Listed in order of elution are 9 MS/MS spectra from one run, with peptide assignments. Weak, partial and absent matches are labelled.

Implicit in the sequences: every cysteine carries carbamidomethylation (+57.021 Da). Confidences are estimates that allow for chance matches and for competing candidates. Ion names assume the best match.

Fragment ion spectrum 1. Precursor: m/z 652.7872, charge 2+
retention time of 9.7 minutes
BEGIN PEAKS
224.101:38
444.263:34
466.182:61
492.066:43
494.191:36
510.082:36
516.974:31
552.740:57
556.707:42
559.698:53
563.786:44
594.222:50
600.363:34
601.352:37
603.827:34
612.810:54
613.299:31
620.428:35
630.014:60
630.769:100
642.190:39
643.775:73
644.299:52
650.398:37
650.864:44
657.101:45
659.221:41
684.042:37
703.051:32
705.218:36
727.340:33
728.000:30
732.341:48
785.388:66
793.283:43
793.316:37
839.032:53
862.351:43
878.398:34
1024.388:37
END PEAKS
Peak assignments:
mz,ion
444.263,y4+
600.363,y5+
643.775,p-H2O++
705.218,b6+
785.388,y7-NH3+
Call: TTGY(+79.97)SDRPTAR, 25% or T(+79.97)TGYSDRPTAR, 20% or TT(+79.97)GYSDRPTAR, 10%
These differ only in where the modification sits.

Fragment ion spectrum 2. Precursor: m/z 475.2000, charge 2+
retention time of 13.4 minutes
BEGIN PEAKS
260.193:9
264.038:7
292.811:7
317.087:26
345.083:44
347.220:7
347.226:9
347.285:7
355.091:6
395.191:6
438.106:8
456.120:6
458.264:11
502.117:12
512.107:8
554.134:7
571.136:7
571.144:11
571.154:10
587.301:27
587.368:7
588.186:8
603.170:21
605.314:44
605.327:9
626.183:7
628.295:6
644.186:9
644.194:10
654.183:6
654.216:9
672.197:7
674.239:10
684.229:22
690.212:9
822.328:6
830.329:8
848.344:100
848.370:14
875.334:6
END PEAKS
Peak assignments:
mz,ion
260.193,y2+
317.087,a2+
345.083,b2+
347.226,y3+
456.120,b3-H2O+
458.264,y4-H2O+
587.301,y5-H2O+
603.170,b4+
605.314,y5+
672.197,b5-H2O+
690.212,b5+
830.329,y6-H2O+
848.344,y6+
Call: TY(+79.97)EESIK, 98%

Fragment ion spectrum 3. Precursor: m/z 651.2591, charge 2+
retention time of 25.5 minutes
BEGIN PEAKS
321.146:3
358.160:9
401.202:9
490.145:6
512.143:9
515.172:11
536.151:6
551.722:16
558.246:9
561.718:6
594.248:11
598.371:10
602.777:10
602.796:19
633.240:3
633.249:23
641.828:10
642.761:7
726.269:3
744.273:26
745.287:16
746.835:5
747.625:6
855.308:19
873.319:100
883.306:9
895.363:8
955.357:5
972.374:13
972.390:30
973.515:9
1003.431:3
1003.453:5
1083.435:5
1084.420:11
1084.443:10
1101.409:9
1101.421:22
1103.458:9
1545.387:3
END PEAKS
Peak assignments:
mz,ion
358.160,internal EEV
558.246,b5+
726.269,y4-H2O+
744.273,y4+
855.308,y5-H2O+
873.319,y5+
955.357,y6-NH3+
972.390,y6+
1083.435,y7-H2O+
1084.420,y7-NH3+
1101.421,y7+
Call: AEEVEYY(+79.97)YR, 55% or AEEVEY(+79.97)YYR, 25% or AEEVEYYY(+79.97)R, 20%
These differ only in where the modification sits.

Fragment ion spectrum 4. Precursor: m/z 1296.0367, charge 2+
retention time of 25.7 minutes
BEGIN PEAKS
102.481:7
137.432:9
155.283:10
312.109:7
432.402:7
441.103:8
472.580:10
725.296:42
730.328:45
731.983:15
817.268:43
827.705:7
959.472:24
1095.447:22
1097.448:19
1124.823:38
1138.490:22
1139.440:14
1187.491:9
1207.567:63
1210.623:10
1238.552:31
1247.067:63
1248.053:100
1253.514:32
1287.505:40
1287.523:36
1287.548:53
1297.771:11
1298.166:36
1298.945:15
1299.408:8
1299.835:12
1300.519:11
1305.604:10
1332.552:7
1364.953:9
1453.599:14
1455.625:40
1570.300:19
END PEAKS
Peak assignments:
mz,ion
725.296,b6+
730.328,y6+
1095.447,y9+
1247.067,p-H3PO4++
1253.514,y11+
1287.523,p-NH3++
1453.599,y13+
Call: S(+79.97)RSLSNSNPDISGTPTS(+79.97)PDDEVR, 40% or SRS(+79.97)LSNSNPDISGTPTS(+79.97)PDDEVR, 5%
These differ only in where the modification sits.

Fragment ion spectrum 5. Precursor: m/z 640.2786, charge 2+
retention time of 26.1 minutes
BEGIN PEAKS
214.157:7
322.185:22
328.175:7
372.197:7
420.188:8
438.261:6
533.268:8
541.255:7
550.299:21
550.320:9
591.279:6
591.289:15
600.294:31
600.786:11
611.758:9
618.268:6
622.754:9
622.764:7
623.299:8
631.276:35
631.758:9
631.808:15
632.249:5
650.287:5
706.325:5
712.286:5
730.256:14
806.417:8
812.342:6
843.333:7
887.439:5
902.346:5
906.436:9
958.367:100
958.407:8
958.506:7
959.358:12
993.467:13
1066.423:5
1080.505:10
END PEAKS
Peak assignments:
mz,ion
322.185,y2+
372.197,b4+
420.188,y3-NH3+
533.268,y4-NH3+
550.299,y4+
591.289,p-H3PO4++
611.758,y9++
631.276,p-H2O++
631.758,p-NH3++
730.256,b6+
843.333,b7+
958.367,b8+
1066.423,y8+
Call: GRGTY(+79.97)DLDFR, 99%

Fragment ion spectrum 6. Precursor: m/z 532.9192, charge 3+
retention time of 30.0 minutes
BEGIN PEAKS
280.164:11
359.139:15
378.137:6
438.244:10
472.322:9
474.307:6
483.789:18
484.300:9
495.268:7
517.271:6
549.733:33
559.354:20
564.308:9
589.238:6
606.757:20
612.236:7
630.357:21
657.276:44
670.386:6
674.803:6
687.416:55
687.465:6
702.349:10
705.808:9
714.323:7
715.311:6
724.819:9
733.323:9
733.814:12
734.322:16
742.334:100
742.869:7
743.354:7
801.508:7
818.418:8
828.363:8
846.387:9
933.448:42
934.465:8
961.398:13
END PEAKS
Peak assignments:
mz,ion
474.307,y4+
549.733,y8++
606.757,y9++
657.276,y10++
733.323,y12-H2O++
733.814,y12-NH3++
734.322,y12-NH3++ M+1
742.334,y12++
828.363,y6-H2O+
846.387,y6+
961.398,y7+
Call: IGITNHDEY(+79.97)SLVR, 99%

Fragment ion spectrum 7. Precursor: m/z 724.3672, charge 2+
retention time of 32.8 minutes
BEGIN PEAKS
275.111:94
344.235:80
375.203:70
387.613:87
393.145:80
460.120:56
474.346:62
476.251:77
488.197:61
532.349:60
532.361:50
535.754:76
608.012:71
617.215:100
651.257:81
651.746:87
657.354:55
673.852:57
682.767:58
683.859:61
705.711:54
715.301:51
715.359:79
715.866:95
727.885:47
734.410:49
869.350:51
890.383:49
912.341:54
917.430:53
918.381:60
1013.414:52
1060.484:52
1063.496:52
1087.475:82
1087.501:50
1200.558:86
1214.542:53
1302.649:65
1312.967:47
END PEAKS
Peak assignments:
mz,ion
673.852,y11++
715.359,p-H2O++
715.866,p-H2O++ M+1
1087.475,b9+
1200.558,b10+
Call: TRY(+79.97)DTSLGLLTK, 45% or TRYDT(+79.97)SLGLLTK, 20% or TRYDTS(+79.97)LGLLTK, 15% or T(+79.97)RYDTSLGLLTK, 10%
These differ only in where the modification sits.

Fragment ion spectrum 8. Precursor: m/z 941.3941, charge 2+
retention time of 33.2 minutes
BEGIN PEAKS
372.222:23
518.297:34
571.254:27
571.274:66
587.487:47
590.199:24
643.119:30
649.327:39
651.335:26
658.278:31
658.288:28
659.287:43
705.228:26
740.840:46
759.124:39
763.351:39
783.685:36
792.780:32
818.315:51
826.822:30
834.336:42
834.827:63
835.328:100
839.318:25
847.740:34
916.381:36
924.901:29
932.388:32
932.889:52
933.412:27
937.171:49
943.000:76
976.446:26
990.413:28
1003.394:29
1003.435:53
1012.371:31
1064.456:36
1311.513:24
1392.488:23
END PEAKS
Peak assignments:
mz,ion
372.222,y3-NH3+
518.297,y4+
571.254,b4+
649.327,y5+
658.288,b5+
818.315,b6+
834.336,y13++
932.388,p-H2O++
932.889,p-NH3++
990.413,y8-NH3+
1003.394,b8+
1064.456,y9+
1311.513,y11+
Call: TILY(+79.97)SCGQDDMEITR, 99%

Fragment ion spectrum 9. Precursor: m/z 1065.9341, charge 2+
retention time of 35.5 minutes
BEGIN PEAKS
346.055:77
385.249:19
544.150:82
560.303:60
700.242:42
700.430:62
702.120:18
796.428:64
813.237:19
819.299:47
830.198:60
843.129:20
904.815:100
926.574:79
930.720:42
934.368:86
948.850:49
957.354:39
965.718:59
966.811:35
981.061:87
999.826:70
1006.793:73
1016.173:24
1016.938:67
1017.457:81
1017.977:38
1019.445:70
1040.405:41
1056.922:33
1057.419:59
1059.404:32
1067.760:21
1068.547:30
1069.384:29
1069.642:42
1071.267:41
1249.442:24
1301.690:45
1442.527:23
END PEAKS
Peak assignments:
mz,ion
560.303,y5+
830.198,b7+
1016.938,p-H3PO4++
1056.922,p-H2O++
1057.419,p-NH3++
1301.690,y11+
1442.527,b12+
Call: GMDS(+79.97)EDDLRDEVEDAVQK, 60%

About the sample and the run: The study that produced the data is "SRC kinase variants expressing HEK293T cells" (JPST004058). Sample origin: Homo sapiens. Recorded for this sample: strain: HEK293T; material: cell lysate; extract: TiO2 phosphopeptide enrichment. Digestion: trypsin.